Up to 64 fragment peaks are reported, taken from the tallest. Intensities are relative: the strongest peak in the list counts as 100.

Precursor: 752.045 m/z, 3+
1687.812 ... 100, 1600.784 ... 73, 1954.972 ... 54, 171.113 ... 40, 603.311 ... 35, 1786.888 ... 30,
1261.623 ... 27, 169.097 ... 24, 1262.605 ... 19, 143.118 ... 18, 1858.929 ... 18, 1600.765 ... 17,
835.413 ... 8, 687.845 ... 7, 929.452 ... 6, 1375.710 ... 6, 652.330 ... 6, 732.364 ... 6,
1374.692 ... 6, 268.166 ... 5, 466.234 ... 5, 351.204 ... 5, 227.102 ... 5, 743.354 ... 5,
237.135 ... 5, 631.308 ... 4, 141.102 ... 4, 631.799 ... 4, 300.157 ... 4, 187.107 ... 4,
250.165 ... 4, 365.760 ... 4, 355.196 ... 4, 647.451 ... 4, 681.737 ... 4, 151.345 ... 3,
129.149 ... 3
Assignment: VAEPAVSPEIGTENKEPTTER [0.99]
PTMs: none
Calculated mass: 2253.1125 Da
Matched intensity: 83%
Backbone bonds with an ion: 10 of 20
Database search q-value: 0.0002
Protein's organism: Trichoplusia ni
Order not shown by the fragments: V1-A2, P8-E9, G11-K15, P17-R21
Peaks accounted for:
| m/z | ion |
|---|---|
| 141.102 | int PA-CO |
| 143.118 | a_2 |
| 169.097 | int PA |
| 171.113 | b_2 |
| 187.107 | int VS |
| 227.102 | int EP |
| 268.166 | int PAV |
| 300.157 | b_3 |
| 355.196 | int KEP |
| 603.311 | y_5 |
| 631.308 | y_11 2+ |
| 652.330 | y_18 3+ |
| 687.845 | y_12 2+ |
| 732.364 | y_6 |
| 743.354 | y_13-H2O 2+ |
| 835.413 | y_15-H2O 2+ |
| 929.452 | y_17 2+ |
| 1261.623 | y_11 |
| 1374.692 | y_12 |
| 1600.784 | y_14 |
| 1687.812 | y_15 |
| 1786.888 | y_16 |
| 1954.972 | y_18 |

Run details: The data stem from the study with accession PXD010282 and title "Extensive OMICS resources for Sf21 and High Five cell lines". Organisms in this study: Spodoptera frugiperda and Trichoplusia ni. The proteins were cleaved with trypsin. Where isotope peaks gave a fragment's charge, it was converted to its singly charged m/z.